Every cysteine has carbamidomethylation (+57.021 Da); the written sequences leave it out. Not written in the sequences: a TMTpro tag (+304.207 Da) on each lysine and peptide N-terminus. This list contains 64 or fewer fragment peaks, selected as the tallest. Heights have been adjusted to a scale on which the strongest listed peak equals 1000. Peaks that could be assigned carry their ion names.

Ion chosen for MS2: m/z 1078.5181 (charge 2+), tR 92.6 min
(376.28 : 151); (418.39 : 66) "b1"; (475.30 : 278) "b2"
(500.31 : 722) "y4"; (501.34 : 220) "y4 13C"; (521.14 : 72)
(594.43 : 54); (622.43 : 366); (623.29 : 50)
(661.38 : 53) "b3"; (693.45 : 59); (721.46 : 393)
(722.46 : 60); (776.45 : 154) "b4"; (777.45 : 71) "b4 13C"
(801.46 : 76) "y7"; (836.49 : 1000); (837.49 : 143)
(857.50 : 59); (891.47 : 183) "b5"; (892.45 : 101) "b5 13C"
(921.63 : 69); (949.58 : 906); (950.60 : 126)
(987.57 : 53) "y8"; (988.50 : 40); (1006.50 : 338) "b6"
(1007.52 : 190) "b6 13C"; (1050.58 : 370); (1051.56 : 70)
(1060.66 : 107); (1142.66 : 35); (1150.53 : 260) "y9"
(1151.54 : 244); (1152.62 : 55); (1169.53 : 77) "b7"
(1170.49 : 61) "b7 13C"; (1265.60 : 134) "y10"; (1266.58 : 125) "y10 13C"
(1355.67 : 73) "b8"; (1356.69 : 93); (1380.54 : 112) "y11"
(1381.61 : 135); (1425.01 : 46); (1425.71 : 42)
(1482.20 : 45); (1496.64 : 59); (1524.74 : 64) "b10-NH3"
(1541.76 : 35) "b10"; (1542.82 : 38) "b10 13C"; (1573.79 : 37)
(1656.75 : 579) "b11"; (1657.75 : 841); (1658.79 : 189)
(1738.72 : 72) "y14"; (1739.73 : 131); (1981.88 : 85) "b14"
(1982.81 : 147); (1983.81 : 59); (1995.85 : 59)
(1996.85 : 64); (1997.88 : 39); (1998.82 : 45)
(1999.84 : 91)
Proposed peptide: LGWDDDYWSVDPLDR (prob. 99%)
PTMs: only the fixed ones
Elemental formula: C92[13C]7H139N21[15N]2O31
Monoisotopic mass: 2155.0183 Da
Precursor error: +1.6 ppm
Explained intensity: 39%
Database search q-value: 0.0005
Source protein: Gelsolin (GSN, P06396)
Neutral mass: 2155.022 Da
Termini: one end was not made by the enzyme

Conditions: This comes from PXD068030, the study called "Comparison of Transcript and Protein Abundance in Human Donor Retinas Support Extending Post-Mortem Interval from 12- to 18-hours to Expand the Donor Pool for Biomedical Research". Derived from Homo sapiens. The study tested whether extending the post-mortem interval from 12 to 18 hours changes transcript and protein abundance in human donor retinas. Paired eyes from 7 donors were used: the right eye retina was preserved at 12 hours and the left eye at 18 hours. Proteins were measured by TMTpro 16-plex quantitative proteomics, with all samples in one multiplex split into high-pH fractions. Conditions of this sample: material: retina (macular punch inferior to fovea); mixed in multiplex: post-mortem interval 12 h and 18 h, 7 donors; fraction: high pH fraction 22% acetonitrile. Proteins were proteolysed with trypsin. Note that the data were acquired on Orbitrap Eclipse with CID fragmentation. Expect fragment mass errors of up to 0.5 m/z.